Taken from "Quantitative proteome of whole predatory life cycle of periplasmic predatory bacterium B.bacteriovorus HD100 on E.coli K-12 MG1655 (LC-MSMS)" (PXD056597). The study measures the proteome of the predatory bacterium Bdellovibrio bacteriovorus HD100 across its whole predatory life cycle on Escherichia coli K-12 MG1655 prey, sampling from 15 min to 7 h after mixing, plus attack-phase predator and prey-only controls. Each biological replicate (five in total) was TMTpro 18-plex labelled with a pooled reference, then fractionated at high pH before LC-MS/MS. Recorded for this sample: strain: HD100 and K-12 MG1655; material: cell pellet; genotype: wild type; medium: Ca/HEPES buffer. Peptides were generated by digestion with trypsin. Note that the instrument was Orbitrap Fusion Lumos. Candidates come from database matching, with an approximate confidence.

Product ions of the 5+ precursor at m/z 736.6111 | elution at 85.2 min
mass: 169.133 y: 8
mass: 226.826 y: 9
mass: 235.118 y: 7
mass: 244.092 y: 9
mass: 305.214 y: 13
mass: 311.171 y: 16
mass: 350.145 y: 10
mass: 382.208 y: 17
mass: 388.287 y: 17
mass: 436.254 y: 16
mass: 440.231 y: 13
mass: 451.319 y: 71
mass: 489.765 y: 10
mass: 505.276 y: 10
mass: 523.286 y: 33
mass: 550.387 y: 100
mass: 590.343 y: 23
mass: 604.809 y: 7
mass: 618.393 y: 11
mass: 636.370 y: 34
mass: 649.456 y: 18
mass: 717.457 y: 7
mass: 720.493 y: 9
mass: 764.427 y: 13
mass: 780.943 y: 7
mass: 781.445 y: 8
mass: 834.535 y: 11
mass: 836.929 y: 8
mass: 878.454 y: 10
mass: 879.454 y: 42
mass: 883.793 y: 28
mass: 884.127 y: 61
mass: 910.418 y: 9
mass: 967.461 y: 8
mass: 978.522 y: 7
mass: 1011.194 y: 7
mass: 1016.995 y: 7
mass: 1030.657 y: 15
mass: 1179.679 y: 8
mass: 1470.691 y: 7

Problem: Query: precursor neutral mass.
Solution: By the relation M = (m/z − 1.00728) × 5, M is 3678.019 Da.

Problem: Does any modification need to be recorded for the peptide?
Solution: Yes, the peptide bears a TMTpro tag on the N-terminus, a TMTpro tag on K18 and a TMTpro tag on K25.

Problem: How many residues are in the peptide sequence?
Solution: 25 residues.

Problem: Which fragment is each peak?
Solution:
451.319 y1 +K[+304.2071]
550.387 y2 +V
649.456 y3 +V
720.493 y4 +A
834.535 y5 +N
1030.657 y7 +PV
436.254 b1 +[+304.2071]-M
523.286 b2 +S
636.370 b3 +L
764.427 b4 +Q
879.454 b5 +D
978.522 b6 +V
1470.691 b10
910.418 b13^2 +PHD
883.793 b18^3
505.276 b2-18
235.118 int PH
244.092 int QD
311.171 int PVN
350.145 int PHD
382.208 int PVNA
717.457 int VNAK[+304.2071]
305.214 whole tag
884.127 b18^3 M+1

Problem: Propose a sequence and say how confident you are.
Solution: [+304.2071]-MSLQDVETMMPHDLVNAK[+304.2071]PVNAVVK[+304.2071] (0.99)

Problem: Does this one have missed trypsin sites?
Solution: None.

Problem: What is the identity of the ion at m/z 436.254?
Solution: Assignment for m/z 436.254: b1, i.e. the first residue (M), charge 1+.

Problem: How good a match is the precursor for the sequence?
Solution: By calculation the m/z is 736.6098, which means an error of +1.7 ppm.